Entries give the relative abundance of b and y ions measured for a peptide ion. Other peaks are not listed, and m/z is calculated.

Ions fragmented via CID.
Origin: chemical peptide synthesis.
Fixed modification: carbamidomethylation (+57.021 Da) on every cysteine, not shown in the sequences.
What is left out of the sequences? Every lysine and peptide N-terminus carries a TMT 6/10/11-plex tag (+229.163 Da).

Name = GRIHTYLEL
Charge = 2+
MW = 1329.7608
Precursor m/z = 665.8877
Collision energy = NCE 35
347.222 (0.05) (b4++)
374.229 (0.01) (y3)
397.745 (0.04) (b5++)
443.293 (0.06) (b2)
444.745 (0.02) (y7++)
479.277 (0.30) (b6++)
522.795 (0.02) (y8++)
535.819 (0.58) (b7++)
537.292 (0.04) (y4)
556.377 (0.04) (b3)
600.340 (1.00) (b8++)
638.340 (0.13) (y5)
693.436 (0.05) (b4)
775.398 (0.04) (y6)
794.483 (0.01) (b5)
888.483 (0.01) (y7)
957.547 (0.03) (b6)
1070.631 (0.02) (b7)

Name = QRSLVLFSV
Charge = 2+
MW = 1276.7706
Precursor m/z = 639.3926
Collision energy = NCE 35
205.118 (0.05) (y2)
352.187 (0.03) (y3)
357.727 (0.05) (b4++)
358.229 (0.03) (b1)
407.261 (0.23) (b5++)
463.803 (0.60) (b6++)
465.271 (0.03) (y4)
514.330 (0.09) (b2)
537.337 (1.00) (b7++)
564.339 (0.01) (y5)
580.853 (0.60) (b8++)
601.362 (0.04) (b3)
714.446 (0.05) (b4)
813.514 (0.24) (b5)
920.556 (0.04) (y8)
926.598 (0.35) (b6)
1073.667 (0.15) (b7)

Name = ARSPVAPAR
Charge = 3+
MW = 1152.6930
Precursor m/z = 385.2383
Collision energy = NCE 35
172.108 (0.08) (y3++)
175.119 (0.54) (y1)
207.627 (0.10) (y4++)
229.158 (1.00) (b2++)
246.156 (0.06) (y2)
257.161 (0.05) (y5++)
272.674 (0.55) (b3++)
301.207 (0.10) (b1)
305.687 (0.22) (y6++)
321.200 (0.06) (b4++)
343.209 (0.51) (y3)
349.203 (0.11) (y7++)
370.734 (0.59) (b5++)
406.253 (0.67) (b6++)
414.246 (0.71) (y4)
427.254 (0.03) (y8++)
454.779 (0.51) (b7++)
457.308 (0.05) (b2)
490.298 (0.78) (b8++)
513.314 (0.21) (y5)
544.340 (0.02) (b3)
610.367 (0.60) (y6)
697.399 (0.12) (y7)
740.462 (0.02) (b5)
811.499 (0.05) (b6)

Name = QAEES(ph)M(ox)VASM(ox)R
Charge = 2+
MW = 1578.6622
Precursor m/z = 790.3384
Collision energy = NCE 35
322.154 (0.01) (y2)
358.229 (0.05) (b1)
409.186 (0.05) (y3)
429.266 (0.03) (b2)
447.166 (0.02) (y7++)
480.223 (0.07) (y4)
511.688 (0.01) (y8++)
558.308 (0.12) (b3)
579.292 (0.04) (y5)
611.728 (0.02) (y10++)
687.351 (0.12) (b4)
726.327 (1.00) (y6)
854.349 (0.01) (b5)
893.326 (0.07) (y7)
1022.368 (0.02) (y8)
1100.453 (0.07) (b7)
1171.490 (0.09) (b8)
1222.448 (0.04) (y10)
1405.558 (0.02) (b10)

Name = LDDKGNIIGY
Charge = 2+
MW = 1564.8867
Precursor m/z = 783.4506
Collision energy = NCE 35
343.254 (0.07) (b1)
458.281 (0.31) (b2)
494.297 (0.05) (b5++)
551.319 (0.59) (b6++)
573.308 (0.66) (b3)
607.861 (1.00) (b7++)
636.335 (0.02) (y6)
664.403 (0.97) (b8++)
692.914 (0.45) (b9++)
930.566 (0.03) (b4)
987.588 (0.01) (b5)
993.593 (0.52) (y7)
1101.630 (0.04) (b6)
1108.620 (0.23) (y8)
1214.714 (0.03) (b7)
1223.647 (0.08) (y9)

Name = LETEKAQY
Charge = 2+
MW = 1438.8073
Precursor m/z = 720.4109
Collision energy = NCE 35
343.254 (0.12) (b1)
472.297 (0.25) (b2)
530.326 (0.33) (b5++)
565.845 (0.36) (b6++)
573.345 (0.10) (b3)
629.874 (1.00) (b7++)
702.387 (0.30) (b4)
738.435 (0.18) (y4)
867.477 (0.08) (y5)
968.525 (0.29) (y6)
1059.645 (0.03) (b5)
1097.568 (0.23) (y7)
1130.682 (0.04) (b6)

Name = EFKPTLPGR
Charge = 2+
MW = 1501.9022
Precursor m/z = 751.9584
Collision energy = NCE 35
272.166 (0.02) (y5++)
329.193 (0.48) (y3)
359.213 (0.26) (b1)
442.277 (0.20) (y4)
499.321 (0.13) (y7++)
506.281 (0.19) (b2)
531.323 (0.24) (b5++)
543.325 (0.05) (y5)
572.856 (0.96) (y8++)
587.865 (0.95) (b6++)
636.392 (0.07) (b7++)
640.378 (0.99) (y6)
664.903 (0.44) (b8++)
863.539 (1.00) (b3)
960.592 (0.01) (b4)
997.636 (0.17) (y7)
1061.640 (0.23) (b5)
1144.704 (0.62) (y8)
1174.724 (0.68) (b6)
1328.798 (0.37) (b8)

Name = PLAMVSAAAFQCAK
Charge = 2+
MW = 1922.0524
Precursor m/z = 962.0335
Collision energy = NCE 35
376.276 (0.27) (y1)
440.307 (0.32) (b2)
447.313 (0.10) (y2)
511.344 (0.60) (b3)
512.776 (0.10) (y7++)
607.344 (0.27) (y3)
641.345 (0.06) (y10++)
642.385 (0.79) (b4)
706.865 (0.03) (y11++)
735.402 (0.29) (y4)
741.453 (0.72) (b5)
742.384 (0.19) (y12++)
828.485 (0.46) (b6)
882.471 (0.69) (y5)
899.522 (0.35) (b7)
970.559 (0.33) (b8)
1024.545 (0.58) (y7)
1041.596 (0.43) (b9)
1095.582 (0.43) (y8)
1182.614 (1.00) (y9)
1188.665 (0.17) (b10)
1281.682 (0.46) (y10)
1316.723 (0.12) (b11)
1412.723 (0.41) (y11)
1476.754 (0.07) (b12)
1483.760 (0.24) (y12)
1547.791 (0.14) (b13)
1596.844 (0.03) (y13)

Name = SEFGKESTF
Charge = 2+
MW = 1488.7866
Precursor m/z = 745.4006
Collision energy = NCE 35
317.202 (0.12) (b1)
446.245 (0.37) (b2)
504.300 (0.29) (b5++)
568.821 (1.00) (b6++)
593.313 (0.15) (b3)
612.337 (0.59) (b7++)
650.335 (0.06) (b4)
662.861 (0.70) (b8++)
840.466 (0.05) (y5)
897.488 (0.27) (y6)
1007.593 (0.02) (b5)
1044.556 (0.46) (y7)
1136.635 (0.02) (b6)
1173.599 (0.15) (y8)
1223.667 (0.01) (b7)

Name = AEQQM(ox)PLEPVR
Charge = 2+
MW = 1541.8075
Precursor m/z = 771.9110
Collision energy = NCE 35
274.187 (0.02) (y2)
301.207 (0.22) (b1)
355.713 (0.05) (y6++)
371.240 (1.00) (y3)
429.231 (0.04) (y7++)
430.250 (0.60) (b2)
493.260 (0.01) (y8++)
500.283 (0.14) (y4)
557.290 (0.03) (y9++)
558.308 (0.23) (b3)
613.367 (0.04) (y5)
621.811 (0.02) (y10++)
686.367 (0.51) (b4)
710.420 (0.71) (y6)
833.402 (0.37) (b5)
857.455 (0.14) (y7)
985.514 (0.08) (y8)
1043.539 (0.14) (b7)
1113.572 (0.25) (y9)
1172.582 (0.74) (b8)
1242.615 (0.12) (y10)
1269.635 (0.03) (b9)
1368.703 (0.15) (b10)

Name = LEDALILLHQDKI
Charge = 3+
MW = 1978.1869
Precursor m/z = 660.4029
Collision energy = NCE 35
343.254 (0.03) (b1)
366.726 (0.01) (y4++)
435.256 (0.79) (y5++)
472.297 (0.05) (b2)
489.360 (0.59) (y2)
491.798 (0.17) (y6++)
548.340 (0.19) (y7++)
587.324 (0.40) (b3)
604.387 (0.79) (y3)
604.882 (0.40) (y8++)
624.382 (0.69) (b9++)
688.411 (0.56) (b10++)
696.942 (0.24) (y10++)
732.445 (1.00) (y4)
745.924 (0.47) (b11++)
754.456 (0.06) (y11++)
771.445 (0.62) (b5)
818.977 (0.03) (y12++)
869.504 (0.85) (y5)
884.529 (0.77) (b6)
982.588 (0.17) (y6)
997.613 (0.57) (b7)
1095.672 (0.05) (y7)
1110.697 (0.52) (b8)
1247.756 (0.01) (b9)

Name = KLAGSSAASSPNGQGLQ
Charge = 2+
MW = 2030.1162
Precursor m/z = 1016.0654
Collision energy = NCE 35
445.241 (0.02) (y4)
502.262 (0.03) (y5)
572.858 (0.04) (b8++)
587.428 (0.12) (b1)
616.305 (0.04) (y6)
659.890 (0.07) (b10++)
700.512 (0.09) (b2)
713.358 (0.37) (y7)
765.438 (0.07) (b12++)
771.549 (0.14) (b3)
793.949 (0.08) (b13++)
800.390 (0.14) (y8)
828.571 (0.07) (b4)
857.978 (0.55) (b14++)
886.489 (0.83) (b15++)
887.422 (0.11) (y9)
915.603 (0.09) (b5)
943.031 (1.00) (b16++)
958.459 (0.06) (y10)
1002.635 (0.06) (b6)
1029.496 (0.02) (y11)
1073.672 (0.20) (b7)
1116.528 (0.02) (y12)
1144.709 (0.42) (b8)
1203.560 (0.03) (y13)
1231.741 (0.33) (b9)
1260.582 (0.04) (y14)
1318.773 (0.63) (b10)
1331.619 (0.02) (y15)
1444.703 (0.03) (y16)
1529.869 (0.09) (b12)
1586.890 (0.03) (b13)
1714.949 (0.02) (b14)

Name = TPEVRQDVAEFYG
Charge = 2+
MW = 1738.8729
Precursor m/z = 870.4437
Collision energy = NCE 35
331.218 (0.19) (b1)
386.171 (0.02) (y3)
470.774 (0.02) (b6++)
528.288 (0.50) (b7++)
557.313 (0.32) (b3)
577.822 (0.12) (b8++)
586.251 (0.01) (y5)
613.341 (0.16) (b9++)
656.382 (0.14) (b4)
677.862 (1.00) (b10++)
685.319 (0.01) (y6)
705.338 (0.01) (y12++)
751.396 (0.98) (b11++)
812.483 (0.05) (b5)
832.928 (0.68) (b12++)
940.541 (0.01) (b6)
1055.568 (0.12) (b7)
1084.506 (0.04) (y9)
1154.637 (0.05) (b8)
1183.574 (0.34) (y10)
1225.674 (0.06) (b9)
1312.617 (0.01) (y11)
1354.716 (0.09) (b10)
1409.670 (0.54) (y12)
1501.785 (0.04) (b11)

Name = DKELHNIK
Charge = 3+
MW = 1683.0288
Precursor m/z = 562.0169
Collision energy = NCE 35
188.642 (0.02) (y1++)
245.184 (0.04) (y2++)
302.205 (0.01) (y3++)
345.197 (0.21) (b1)
351.731 (0.03) (b2++)
370.734 (0.14) (y4++)
376.276 (1.00) (y1)
416.252 (0.40) (b3++)
427.276 (0.37) (y5++)
472.794 (0.42) (b4++)
489.360 (0.34) (y2)
541.324 (0.81) (b5++)
598.345 (0.55) (b6++)
603.403 (0.61) (y3)
654.887 (0.23) (b7++)
670.427 (0.57) (y7++)
702.455 (0.03) (b2)
740.462 (0.23) (y4)
831.498 (0.16) (b3)
853.546 (0.09) (y5)
944.582 (0.09) (b4)
1081.641 (0.01) (b5)